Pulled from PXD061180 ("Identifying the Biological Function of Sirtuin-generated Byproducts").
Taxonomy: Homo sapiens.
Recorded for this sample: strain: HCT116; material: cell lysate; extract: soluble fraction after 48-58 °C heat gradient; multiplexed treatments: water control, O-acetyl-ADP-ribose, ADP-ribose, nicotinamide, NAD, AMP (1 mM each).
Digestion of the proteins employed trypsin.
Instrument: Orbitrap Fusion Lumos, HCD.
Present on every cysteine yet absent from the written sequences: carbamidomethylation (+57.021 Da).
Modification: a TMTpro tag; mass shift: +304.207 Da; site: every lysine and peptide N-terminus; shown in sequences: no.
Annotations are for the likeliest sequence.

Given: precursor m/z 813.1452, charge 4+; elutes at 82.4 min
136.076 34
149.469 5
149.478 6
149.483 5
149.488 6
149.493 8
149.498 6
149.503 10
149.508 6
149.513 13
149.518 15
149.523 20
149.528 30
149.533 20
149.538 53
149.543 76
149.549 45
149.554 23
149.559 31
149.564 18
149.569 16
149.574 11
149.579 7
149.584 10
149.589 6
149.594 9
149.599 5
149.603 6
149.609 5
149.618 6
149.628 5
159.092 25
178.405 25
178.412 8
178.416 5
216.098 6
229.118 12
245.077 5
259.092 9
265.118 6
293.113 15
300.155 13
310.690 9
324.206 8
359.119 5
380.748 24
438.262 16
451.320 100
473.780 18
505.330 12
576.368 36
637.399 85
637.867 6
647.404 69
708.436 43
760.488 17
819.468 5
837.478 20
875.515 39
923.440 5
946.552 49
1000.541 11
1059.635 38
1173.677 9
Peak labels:
imm Y 136.076
imm W 159.092
internal-NT 216.098
internal-LD 229.118
internal-DE 245.077
internal-EE 259.092
internal-EY-CO 265.118
internal-EY 293.113
internal-ALD 300.155
y2-NH3 2+ 310.690
internal-DEN 359.119
y1 451.320
b2 505.330
b3 576.368
y2 637.399
b4 647.404
y3 708.436
b5 760.488
y4-H2O 819.468
y4 837.478
b6 875.515
b7 946.552
y5 1000.541
b8 1059.635
b9 1173.677
Proposed peptide: SLAALDALNTDDENDEEEYEAWK
Confidence: 99%
Molecular formula: C128[13C]14H215N29[15N]4O53 | Calculated monoisotopic mass: 3248.5494 Da | Intensity explained: 53% | Backbone bonds with an ion: 13 of 22 | Protein: Microfibrillar-associated protein 1 (MFAP1, P55081) | Measured neutral mass: 3248.552 Da